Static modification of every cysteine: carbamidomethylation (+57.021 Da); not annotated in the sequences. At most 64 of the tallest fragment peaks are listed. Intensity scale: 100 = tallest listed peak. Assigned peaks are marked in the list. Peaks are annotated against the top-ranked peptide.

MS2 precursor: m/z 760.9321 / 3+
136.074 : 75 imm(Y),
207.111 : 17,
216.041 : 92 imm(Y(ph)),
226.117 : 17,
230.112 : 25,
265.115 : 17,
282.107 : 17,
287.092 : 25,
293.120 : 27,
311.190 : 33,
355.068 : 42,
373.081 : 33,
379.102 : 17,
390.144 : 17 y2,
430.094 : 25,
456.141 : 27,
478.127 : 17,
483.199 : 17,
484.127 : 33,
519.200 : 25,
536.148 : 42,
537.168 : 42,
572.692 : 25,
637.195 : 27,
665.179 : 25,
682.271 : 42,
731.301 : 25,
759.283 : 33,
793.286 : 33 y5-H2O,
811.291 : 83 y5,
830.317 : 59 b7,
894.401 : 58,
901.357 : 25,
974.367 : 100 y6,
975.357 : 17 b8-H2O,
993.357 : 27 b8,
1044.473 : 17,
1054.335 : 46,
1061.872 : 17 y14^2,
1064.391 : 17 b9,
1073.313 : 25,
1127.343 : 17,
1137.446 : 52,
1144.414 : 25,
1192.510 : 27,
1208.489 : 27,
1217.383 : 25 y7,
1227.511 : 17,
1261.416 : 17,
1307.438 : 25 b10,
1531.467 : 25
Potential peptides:
  ASNKY[Phospho]GEYAY[Phospho]YEYEY[Phospho]K, probability 55%
  ASNKY[Phospho]GEY[Phospho]AYYEYEY[Phospho]K, probability 20%
  something else, probability 25%
Neutral mass: 2279.774 Da

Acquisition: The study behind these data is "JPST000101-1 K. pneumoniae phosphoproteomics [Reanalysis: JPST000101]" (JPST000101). Sample origin: Klebsiella pneumoniae. The protein sample was treated with trypsin for digestion. The mass spectrometer used for acquisition was TripleTOF 5600.